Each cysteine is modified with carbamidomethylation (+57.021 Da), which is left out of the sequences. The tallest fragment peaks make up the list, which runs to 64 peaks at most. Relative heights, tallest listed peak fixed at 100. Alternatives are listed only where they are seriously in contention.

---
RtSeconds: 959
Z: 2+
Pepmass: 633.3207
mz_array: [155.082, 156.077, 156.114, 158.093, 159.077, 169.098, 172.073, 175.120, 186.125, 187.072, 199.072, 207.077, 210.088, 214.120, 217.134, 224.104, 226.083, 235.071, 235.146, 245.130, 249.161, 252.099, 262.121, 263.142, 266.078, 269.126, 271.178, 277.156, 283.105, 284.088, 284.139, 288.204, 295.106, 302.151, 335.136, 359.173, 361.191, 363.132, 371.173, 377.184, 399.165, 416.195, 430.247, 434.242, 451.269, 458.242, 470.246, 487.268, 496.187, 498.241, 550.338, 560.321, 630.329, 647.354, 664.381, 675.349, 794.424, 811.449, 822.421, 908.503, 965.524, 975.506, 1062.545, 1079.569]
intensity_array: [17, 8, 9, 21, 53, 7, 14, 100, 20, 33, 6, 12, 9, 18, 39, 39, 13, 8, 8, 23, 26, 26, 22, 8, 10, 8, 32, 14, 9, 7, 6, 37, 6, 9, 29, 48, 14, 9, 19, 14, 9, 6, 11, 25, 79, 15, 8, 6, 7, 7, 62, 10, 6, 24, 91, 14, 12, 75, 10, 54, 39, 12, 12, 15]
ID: GENGPFNVYLR
Estimated confidence: very strong, 99%
Lower-ranked matches: n/a
Modified residues: none | Precursor error: +5.4 ppm | Backbone bonds with an ion: 9 of 10 | Order not fixed by the main ion series: G1-E2
Peaks accounted for: 155.082 -> internal GP, 158.093 -> y1-NH3, 159.077 -> a2, 172.073 -> internal NG, 175.120 -> y1, 186.125 -> internal NV-CO, 187.072 -> b2, 214.120 -> internal NV, 217.134 -> internal PF-CO, 235.146 -> internal VY-CO, 245.130 -> internal PF, 249.161 -> internal YL-CO, 262.121 -> internal FN, 263.142 -> internal VY, 269.126 -> internal NGP, 271.178 -> y2-NH3, 277.156 -> internal YL, 283.105 -> b3-H2O, 284.088 -> b3-NH3, 288.204 -> y2, 302.151 -> internal GPF, 359.173 -> internal PFN, 361.191 -> internal FNV, 377.184 -> internal NVY, 416.195 -> internal NGPF, 434.242 -> y3-NH3, 451.269 -> y3, 458.242 -> internal PFNV, 550.338 -> y4, 647.354 -> y5-NH3, 664.381 -> y5, 794.424 -> y6-NH3, 811.449 -> y6, 908.503 -> y7, 965.524 -> y8, 1062.545 -> y9-NH3, 1079.569 -> y9

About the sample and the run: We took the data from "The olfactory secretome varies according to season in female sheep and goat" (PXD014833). Species in the dataset: Capra hircus and Ovis aries. The sample was digested using trypsin. Mass spectrometer used: Q Exactive.